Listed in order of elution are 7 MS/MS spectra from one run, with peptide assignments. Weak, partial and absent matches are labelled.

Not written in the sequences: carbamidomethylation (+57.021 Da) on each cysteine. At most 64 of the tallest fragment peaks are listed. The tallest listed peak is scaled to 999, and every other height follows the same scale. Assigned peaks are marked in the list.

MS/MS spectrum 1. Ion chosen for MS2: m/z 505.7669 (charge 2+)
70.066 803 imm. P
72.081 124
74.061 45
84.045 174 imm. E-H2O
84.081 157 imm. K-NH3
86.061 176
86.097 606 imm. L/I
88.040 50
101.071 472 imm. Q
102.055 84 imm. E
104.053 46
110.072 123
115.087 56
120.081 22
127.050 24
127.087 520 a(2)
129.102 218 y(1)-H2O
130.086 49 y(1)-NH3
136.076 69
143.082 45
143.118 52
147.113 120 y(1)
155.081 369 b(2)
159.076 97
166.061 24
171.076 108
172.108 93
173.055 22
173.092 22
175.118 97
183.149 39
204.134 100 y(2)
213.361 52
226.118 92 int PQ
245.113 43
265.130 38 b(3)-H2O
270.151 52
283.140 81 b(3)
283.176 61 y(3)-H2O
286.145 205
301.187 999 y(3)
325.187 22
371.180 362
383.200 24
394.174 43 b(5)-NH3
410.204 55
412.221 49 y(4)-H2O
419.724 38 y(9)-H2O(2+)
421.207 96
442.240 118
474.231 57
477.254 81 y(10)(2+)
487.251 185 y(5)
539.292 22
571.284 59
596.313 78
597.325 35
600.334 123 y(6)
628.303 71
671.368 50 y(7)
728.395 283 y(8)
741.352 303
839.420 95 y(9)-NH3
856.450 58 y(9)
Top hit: GPQGALGEPGK
Est. probability: 99%

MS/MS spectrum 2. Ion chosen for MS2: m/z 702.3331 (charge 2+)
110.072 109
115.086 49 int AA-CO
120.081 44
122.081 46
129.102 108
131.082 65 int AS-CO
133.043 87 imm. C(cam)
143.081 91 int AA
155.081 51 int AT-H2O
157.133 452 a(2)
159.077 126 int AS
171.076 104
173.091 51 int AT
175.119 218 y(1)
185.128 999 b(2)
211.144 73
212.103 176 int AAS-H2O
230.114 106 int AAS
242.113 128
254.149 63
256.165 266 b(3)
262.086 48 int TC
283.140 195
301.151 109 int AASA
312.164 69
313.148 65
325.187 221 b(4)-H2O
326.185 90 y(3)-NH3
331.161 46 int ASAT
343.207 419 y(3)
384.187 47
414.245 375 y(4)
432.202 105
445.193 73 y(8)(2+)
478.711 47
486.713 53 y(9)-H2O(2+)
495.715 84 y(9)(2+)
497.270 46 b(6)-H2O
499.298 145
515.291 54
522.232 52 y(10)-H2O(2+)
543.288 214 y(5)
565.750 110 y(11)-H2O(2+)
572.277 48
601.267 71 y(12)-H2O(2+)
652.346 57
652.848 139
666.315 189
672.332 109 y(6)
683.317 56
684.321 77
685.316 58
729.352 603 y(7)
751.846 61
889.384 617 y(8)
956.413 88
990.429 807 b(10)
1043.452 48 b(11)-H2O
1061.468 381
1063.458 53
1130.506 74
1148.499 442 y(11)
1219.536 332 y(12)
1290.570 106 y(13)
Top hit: IAASATCGEEAPAR
Est. probability: 99%

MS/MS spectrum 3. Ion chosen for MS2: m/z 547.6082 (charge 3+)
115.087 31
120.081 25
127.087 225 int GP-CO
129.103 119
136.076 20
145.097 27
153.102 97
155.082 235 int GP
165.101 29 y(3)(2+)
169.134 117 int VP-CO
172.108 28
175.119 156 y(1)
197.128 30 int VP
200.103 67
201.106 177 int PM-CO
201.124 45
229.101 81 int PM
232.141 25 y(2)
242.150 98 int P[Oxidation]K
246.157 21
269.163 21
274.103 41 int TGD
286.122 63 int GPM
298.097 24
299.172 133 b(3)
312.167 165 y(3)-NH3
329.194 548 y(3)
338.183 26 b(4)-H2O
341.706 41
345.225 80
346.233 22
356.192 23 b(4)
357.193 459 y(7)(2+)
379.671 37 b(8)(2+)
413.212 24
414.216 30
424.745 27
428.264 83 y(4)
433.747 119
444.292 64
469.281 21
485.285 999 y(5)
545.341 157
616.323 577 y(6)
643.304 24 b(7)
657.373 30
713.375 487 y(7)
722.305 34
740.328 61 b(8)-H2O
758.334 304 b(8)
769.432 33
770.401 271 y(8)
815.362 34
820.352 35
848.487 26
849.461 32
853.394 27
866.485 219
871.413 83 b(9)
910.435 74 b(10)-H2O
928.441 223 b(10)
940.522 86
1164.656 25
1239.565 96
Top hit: GP[Oxidation]KGETGDLGPMGVPGR
Est. probability: 95%

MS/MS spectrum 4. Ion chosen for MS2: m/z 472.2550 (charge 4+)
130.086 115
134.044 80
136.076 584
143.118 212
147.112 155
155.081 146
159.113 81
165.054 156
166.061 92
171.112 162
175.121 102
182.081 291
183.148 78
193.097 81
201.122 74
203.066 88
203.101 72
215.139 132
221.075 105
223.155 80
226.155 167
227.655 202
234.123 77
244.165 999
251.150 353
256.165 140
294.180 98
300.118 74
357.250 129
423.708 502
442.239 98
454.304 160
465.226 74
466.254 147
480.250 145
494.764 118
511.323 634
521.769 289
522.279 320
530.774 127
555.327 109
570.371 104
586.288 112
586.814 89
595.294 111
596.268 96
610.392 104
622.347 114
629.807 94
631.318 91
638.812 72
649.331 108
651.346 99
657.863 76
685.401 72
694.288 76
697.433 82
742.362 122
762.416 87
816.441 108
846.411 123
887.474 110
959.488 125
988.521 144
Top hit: none found

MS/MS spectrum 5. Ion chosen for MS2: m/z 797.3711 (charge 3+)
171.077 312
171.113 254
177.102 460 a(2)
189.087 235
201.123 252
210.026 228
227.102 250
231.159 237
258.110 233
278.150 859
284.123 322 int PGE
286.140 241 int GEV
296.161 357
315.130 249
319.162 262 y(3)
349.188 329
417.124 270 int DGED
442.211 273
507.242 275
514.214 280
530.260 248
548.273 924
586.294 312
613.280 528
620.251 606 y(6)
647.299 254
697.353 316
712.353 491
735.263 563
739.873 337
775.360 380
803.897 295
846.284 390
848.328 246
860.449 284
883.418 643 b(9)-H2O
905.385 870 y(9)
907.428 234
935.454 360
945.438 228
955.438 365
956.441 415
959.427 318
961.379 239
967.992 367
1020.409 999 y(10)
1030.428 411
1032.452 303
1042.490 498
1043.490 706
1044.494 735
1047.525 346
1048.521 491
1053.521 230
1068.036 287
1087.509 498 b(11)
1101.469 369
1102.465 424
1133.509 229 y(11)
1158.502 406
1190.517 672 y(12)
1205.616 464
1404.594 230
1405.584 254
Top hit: GFPGEKGEVGEIGLDGLDGEDGDK
Est. probability: 90%

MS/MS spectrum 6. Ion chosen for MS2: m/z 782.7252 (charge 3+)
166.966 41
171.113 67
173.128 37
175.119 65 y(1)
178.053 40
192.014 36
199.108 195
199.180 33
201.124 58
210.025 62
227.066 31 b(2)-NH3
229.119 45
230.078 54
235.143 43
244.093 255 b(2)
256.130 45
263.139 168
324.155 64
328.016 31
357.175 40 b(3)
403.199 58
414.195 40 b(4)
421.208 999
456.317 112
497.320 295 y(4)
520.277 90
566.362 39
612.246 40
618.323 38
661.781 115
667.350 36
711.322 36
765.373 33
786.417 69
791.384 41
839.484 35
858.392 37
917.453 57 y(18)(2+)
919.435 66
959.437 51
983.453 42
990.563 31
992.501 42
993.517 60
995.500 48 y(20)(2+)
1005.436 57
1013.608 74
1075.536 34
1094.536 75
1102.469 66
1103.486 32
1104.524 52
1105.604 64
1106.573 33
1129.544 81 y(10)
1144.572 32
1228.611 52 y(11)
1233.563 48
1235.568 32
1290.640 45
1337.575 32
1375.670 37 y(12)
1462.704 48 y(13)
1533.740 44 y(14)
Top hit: DQIGVSGGVASFVCQATGDPKPR
Est. probability: 99%

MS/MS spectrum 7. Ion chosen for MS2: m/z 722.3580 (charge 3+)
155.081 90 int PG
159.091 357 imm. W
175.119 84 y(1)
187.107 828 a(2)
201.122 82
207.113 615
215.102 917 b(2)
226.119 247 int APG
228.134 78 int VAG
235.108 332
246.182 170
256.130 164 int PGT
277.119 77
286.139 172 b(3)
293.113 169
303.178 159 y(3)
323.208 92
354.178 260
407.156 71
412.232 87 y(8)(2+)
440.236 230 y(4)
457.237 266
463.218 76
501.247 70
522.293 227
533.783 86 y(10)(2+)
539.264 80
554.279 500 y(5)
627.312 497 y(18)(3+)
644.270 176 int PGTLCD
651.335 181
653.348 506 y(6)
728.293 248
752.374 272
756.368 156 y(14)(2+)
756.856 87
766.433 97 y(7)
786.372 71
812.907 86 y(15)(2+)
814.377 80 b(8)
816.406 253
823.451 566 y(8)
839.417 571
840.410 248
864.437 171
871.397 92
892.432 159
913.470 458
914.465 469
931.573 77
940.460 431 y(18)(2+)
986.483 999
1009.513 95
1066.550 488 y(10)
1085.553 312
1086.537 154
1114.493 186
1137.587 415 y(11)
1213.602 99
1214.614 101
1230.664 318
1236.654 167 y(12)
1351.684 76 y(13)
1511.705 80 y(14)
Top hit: DVAPGTLCDVAGWGIVNHAGR
Est. probability: 99%

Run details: Sample organism: Homo sapiens. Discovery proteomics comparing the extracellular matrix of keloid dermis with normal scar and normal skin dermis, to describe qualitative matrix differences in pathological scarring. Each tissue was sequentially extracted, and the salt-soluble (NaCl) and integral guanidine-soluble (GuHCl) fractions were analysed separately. Sample conditions: material: dermis (de-epithelialized skin); extract: 0.5 M sodium chloride (loosely bound ECM fraction). The digest was prepared with trypsin. Recorded on Q Exactive.